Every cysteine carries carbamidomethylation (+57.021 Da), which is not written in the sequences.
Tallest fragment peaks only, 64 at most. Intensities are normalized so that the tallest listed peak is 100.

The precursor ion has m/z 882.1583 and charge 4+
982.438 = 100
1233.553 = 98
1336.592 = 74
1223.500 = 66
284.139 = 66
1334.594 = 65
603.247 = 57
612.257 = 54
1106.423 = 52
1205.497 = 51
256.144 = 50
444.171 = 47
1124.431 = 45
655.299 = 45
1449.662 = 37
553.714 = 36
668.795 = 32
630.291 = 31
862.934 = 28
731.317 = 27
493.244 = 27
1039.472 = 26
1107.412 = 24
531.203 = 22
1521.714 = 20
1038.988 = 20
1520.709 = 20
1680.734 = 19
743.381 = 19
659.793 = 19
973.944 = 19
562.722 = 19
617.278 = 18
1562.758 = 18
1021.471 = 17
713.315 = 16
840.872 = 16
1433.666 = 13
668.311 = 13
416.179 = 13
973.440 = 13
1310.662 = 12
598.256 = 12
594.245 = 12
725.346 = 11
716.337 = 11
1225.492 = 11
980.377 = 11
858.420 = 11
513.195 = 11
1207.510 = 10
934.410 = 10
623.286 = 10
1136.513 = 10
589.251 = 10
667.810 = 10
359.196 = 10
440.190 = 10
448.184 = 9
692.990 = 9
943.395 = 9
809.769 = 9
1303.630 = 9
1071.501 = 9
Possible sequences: {"TYHTCTTDGSVLLIPWCSVTPDYDLHGAW(+31.99)K": "85%", "other": "15%"}
Calculated mass: 3524.6017 Da
Error: +0.7 ppm
Share of listed intensity explained: 84%
Protein: Fibronectin type-II domain-containing protein (LOC100070087, A0A3Q2HNU3)
Protein positions: 99-128
Species: Equus caballus
Precursor neutral mass: 3524.604 Da
Assigned peaks:
256.144 int PW-28
284.139 int PW
444.171 int PWC
448.184 int CSVT
493.244 y4
531.203 int PWCS
553.714 b10-18(2+)
562.722 b10(2+)
603.247 b11-18(2+)
612.257 b11(2+)
617.278 y10(2+)
630.291 y5
655.299 y16(3+)
659.793 b12-18(2+)
667.810 y11(2+)
668.311 y11(2+)+i
668.795 b12(2+)
692.990 y17(3+)
716.337 b13-18(2+)
725.346 b13(2+)
731.317 int PWCSVT
743.381 y6
840.872 y14(2+)
858.420 y7
973.440 y16-18(2+)
973.944 y16-18(2+)+i
980.377 b8
982.438 y16(2+)
1021.471 y8
1038.988 y17(2+)
1106.423 b10-18
1124.431 b10
1136.513 y9
1205.497 b11-18
1223.500 b11
1233.553 y10
1334.594 y11
1336.592 b12
1433.666 y12
1449.662 b13
1520.709 y13
1521.714 y13+i
1562.758 b14
1680.734 y14

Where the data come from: The sample was sourced from Equus caballus. Paired proteomic comparison of seminal plasma and spermatozoa fractions obtained from the same ejaculates of adult stallions. The aim is to compare abundance-based functional specialization between the two semen compartments. Conditions of this sample: material: seminal plasma. For digestion, trypsin was used. Instrument used: Q Exactive HF. Fragmentation used: HCD.